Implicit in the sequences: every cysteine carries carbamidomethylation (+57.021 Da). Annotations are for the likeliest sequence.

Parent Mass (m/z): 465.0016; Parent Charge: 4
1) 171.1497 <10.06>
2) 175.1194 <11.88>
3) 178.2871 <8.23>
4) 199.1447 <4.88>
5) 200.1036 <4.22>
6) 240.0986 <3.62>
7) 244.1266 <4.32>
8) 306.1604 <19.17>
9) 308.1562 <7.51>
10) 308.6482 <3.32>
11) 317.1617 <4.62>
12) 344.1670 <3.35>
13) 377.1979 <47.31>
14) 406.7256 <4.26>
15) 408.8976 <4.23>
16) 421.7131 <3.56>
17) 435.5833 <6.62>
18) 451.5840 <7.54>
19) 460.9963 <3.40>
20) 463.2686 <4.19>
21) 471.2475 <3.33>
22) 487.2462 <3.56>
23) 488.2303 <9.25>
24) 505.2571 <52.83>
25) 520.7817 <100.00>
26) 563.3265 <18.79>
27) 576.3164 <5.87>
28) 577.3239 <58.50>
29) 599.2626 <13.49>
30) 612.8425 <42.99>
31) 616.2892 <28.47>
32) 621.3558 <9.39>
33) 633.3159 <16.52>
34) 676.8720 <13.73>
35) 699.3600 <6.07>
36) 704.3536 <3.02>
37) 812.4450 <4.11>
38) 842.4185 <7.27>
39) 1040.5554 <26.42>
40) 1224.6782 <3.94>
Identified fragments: 171.1497 a2; 175.1194 y1; 199.1447 b2; 200.1036 int. AQ; 306.1604 y2; 308.6482 y5-NH3^2+; 317.1617 y5^2+; 344.1670 y6-NH3^2+; 377.1979 y3; 406.7256 b7^2+; 408.8976 b11^3+; 451.5840 b12^3+; 463.2686 b8^2+; 487.2462 y4-H2O; 488.2303 y4-NH3; 505.2571 y4; 520.7817 b9^2+; 576.3164 int. PHILD; 577.3239 b10^2+; 612.8425 b11^2+; 616.2892 y5-NH3; 633.3159 y5; 676.8720 b12^2+; 699.3600 b6; 704.3536 y6; 812.4450 b7; 1040.5554 b9; 1224.6782 b11
Candidate sequences:
1) VVEHPHILDIAQQAMR, secure, 99%
Elemental formula: C81H133N25O23S
Calculated monoisotopic mass: 1855.9727 Da
Matched intensity: 85%
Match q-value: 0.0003
Protein: Peptidase T (pepT, P65804)
Position in protein: 326-341
Species: Escherichia coli
Observed mass: 1855.977 Da
Order not fixed by the main ion series: E3-H6

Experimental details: Origin (species): Escherichia coli. Protease for the digest: trypsin. Run on Orbitrap Fusion Lumos, fragmented with HCD.